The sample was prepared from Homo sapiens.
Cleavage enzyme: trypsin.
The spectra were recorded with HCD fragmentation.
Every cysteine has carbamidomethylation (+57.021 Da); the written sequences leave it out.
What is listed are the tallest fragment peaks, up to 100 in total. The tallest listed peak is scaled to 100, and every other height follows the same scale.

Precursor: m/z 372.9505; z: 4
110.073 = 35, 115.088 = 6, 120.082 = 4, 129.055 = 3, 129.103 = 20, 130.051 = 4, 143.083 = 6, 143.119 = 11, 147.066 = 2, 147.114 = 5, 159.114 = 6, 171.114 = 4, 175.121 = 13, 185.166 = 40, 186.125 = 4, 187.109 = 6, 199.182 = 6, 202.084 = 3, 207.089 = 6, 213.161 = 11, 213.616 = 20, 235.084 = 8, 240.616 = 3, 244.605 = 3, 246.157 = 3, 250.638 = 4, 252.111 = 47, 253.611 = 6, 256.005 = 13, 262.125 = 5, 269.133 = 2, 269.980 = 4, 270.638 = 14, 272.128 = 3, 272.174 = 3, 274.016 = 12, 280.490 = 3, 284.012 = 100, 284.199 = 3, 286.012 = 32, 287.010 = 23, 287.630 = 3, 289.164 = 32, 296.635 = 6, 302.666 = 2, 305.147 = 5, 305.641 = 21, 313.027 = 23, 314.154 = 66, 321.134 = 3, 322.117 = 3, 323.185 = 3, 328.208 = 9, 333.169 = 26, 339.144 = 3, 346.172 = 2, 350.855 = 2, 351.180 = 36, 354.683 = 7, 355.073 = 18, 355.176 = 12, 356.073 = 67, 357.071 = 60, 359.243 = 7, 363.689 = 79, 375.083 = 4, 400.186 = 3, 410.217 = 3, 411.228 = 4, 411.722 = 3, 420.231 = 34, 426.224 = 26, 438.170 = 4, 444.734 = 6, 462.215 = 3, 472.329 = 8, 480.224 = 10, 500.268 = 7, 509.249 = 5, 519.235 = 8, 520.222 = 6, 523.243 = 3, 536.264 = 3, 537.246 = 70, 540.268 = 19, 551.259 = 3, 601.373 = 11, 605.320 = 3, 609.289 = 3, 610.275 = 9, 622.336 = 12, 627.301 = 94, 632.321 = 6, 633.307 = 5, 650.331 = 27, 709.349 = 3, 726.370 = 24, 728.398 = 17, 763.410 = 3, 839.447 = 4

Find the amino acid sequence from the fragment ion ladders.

The 4+ precursor at m/z 372.9505 corresponds to a neutral mass of 1487.773 Da.

Take water plus a proton (19.018) as the start and read the y series from the C-terminus:
y1 175.121: +156.103 = R
y(n) 289.164: +114.043 = a mass that would fit N, or G + G
y(n) 426.224: +137.060 = H
y(n) 540.268: +114.044 = N
y(n) 627.301: +87.033 = S
y(n) 726.370: +99.069 = V
Final y -> MH+: 762.41 = a gap that this step does not resolve

b ladder (N-terminus first), start = proton (1.007):
b2 252.111: +251.104 = a gap consistent with H + N
b3 351.180: +99.069 = V
b4 480.224: +129.044 = a mass that would fit E
b5 537.246: +57.022 = G
b6 650.331: +113.085 = L/I
b7 763.410: +113.079 = L/I

Combined: <251.104>V<129.044>GLLVSNH<114.043>R. These steps give only the mass of each gap. Mass does not tell L from I, so L stands for either.

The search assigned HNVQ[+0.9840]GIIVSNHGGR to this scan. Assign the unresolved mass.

The gap of 251.104 is HN, calculated 251.102.
The gap of 129.044 is Q[+0.9840], calculated 129.043.
The gap of 114.043 is GG, calculated 114.043.
The whole peptide comes to 1487.759 Da, against 1487.773 measured.

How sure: 99%
Ions assigned: y1 = 175.121, y3 = 289.164, y4 = 426.224, y4(2+) = 213.616, y5 = 540.268, y5(2+) = 270.638, y6 = 627.301, y6(2+) = 314.154, y7 = 726.370, y7(2+) = 363.689, y8(2+) = 420.231, y8(3+) = 280.490, b2 = 252.111, b3 = 351.180, b4 = 480.224, b4(2+) = 240.616, b5 = 537.246, b6 = 650.331, b7 = 763.410, y5-17 = 523.243, y5-17(2+) = 262.125, y6-18 = 609.289, y6-17 = 610.275, y6-18(2+) = 305.147, y6-17(2+) = 305.641, y7-17 = 709.349, y7-18(2+) = 354.683, y7-17(2+) = 355.176, y8-18(2+) = 411.228, y8-17(2+) = 411.722, b2-17 = 235.084, b3-18 = 333.169, b4-18 = 462.215, b5-18 = 519.235, b5-17 = 520.222, b6-18 = 632.321, b6-17 = 633.307, a3 = 323.185, a5 = 509.249, a6 = 622.336, GI-28 internal = 143.119, VS-28 internal = 159.114, GI internal = 171.114, IV-28 internal = 185.166, VS internal = 187.109, SN internal = 202.084, IV internal = 213.161, GII internal = 284.199, SNH-18 internal = 321.134, SNH internal = 339.144, NVQ[+0.9840]G internal = 400.186, Imm-H = 110.073